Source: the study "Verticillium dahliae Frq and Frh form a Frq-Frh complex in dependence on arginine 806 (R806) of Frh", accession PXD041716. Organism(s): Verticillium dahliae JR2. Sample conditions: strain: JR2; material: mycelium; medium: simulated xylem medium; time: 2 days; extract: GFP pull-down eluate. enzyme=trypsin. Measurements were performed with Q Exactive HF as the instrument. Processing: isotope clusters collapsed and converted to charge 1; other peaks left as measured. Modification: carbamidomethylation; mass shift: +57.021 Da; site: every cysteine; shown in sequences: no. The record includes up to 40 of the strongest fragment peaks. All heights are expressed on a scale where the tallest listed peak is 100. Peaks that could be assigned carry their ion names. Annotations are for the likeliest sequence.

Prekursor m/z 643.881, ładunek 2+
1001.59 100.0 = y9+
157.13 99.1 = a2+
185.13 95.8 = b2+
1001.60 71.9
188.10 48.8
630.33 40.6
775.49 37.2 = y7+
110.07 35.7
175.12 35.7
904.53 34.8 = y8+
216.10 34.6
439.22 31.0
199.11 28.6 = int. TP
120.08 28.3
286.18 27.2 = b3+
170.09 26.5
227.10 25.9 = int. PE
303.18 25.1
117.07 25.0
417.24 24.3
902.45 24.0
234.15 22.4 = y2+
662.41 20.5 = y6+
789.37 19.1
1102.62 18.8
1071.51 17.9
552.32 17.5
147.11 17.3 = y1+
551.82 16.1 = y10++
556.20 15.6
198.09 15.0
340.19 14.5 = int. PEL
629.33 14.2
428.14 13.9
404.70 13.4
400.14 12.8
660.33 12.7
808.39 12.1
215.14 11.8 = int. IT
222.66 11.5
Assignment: AITPELTTLLSK, probability 99%
PTMs: none
Molecular formula: C58H103N13O19
Matched intensity: 46%
Cleavages seen: 7 of 11
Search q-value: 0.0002
Protein match: Phosphomannomutase (BJF96_g2019, A0AA44WPT9)
Protein positions: 41-52
Taxon: Verticillium dahliae
Specificity: one end was not made by the enzyme